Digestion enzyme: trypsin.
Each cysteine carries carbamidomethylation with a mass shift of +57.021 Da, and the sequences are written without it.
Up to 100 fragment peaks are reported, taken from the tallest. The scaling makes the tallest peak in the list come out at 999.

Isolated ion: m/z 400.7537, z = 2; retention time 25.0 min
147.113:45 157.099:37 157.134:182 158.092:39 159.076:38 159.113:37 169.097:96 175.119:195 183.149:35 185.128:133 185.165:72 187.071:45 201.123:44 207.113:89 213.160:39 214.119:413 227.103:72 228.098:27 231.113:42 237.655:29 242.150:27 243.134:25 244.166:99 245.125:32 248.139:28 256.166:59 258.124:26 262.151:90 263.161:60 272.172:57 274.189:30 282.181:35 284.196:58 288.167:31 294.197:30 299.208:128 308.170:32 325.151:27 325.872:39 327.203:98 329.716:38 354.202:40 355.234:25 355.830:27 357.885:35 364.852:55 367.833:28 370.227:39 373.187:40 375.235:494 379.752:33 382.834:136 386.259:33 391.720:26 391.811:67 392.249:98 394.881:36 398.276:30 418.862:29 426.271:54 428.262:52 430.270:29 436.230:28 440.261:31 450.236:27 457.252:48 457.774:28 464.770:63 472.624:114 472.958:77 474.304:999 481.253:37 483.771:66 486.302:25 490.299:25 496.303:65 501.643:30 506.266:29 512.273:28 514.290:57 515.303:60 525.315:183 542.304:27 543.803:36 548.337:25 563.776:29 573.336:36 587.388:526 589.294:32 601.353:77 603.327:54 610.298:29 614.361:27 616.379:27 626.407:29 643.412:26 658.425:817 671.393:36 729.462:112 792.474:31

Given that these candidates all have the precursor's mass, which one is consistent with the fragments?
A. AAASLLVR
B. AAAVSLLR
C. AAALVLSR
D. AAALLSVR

C = AAALVLSR. Matched b and y ions stand at 8 for A, 7 for B, 13 for C and 11 for D.

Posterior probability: 0.99
Peak identities: 474.304 y4+ | 658.425 y6+ | 587.388 y5+ | 375.235 y3+ | 214.119 b3+ | 175.119 y1+ | 157.134 internal AL-CO | 185.128 internal AL | 299.208 a4+ | 729.462 y7+ | 327.203 b4+ | 262.151 y2+ | 185.165 internal LV-CO | 256.166 internal AAL | 284.196 internal ALV | 426.271 b5+ | 201.123 internal LS | 158.092 y1-NH3+ | 213.160 internal LV | 329.716 y6++ | 245.125 y2-NH3+ | 398.276 a5+ | 294.197 y5++ | 237.655 y4++ | 355.234 internal AALV